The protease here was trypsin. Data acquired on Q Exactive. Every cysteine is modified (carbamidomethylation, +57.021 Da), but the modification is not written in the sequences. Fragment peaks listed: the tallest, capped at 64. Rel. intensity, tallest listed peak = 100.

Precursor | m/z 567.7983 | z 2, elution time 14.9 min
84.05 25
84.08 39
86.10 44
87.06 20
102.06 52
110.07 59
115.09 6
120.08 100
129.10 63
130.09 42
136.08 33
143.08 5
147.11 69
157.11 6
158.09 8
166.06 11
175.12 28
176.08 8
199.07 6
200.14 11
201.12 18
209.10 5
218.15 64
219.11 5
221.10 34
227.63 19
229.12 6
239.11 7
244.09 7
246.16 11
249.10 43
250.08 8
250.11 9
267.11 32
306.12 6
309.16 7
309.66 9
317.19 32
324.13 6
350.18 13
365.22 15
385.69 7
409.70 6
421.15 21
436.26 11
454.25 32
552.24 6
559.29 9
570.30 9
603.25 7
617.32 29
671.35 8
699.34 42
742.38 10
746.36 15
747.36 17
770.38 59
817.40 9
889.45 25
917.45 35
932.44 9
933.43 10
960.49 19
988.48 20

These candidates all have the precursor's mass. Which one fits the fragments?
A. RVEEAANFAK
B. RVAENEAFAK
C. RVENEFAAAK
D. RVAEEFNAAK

RVAENEAFAK, choice B. The b and y ion matches total 7 for A, 11 for B, 4 for C and 4 for D.

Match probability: 99%
Ions assigned: imm. E-H2O (84.05) | imm. K-NH3 (84.08) | imm. N (87.06) | imm. E (102.06) | imm. F (120.08) | y1-H2O (129.10) | y1-NH3 (130.09) | y1 (147.11) | y2-H2O (200.14) | y2-NH3 (201.12) | y2 (218.15) | b6++ (350.18) | y3 (365.22) | b7++ (385.69) | y4 (436.26) | precursor-NH3++ (559.29) | b5 (570.30) | a6 (671.35) | b6 (699.34) | a7 (742.38) | b7 (770.38) | a8 (889.45) | b8 (917.45) | a9 (960.49) | b9 (988.48)
Probable second peptide in the scan: EHGDLSENAEYHAAR (3+, m/z 566.92): y1 (175.12) | y2 (246.16) | b2 (267.11) | y3 (317.19) | b3 (324.13) | y4 (454.25) | b5 (552.24) | y5 (617.32) | y6 (746.36) | y7 (817.40)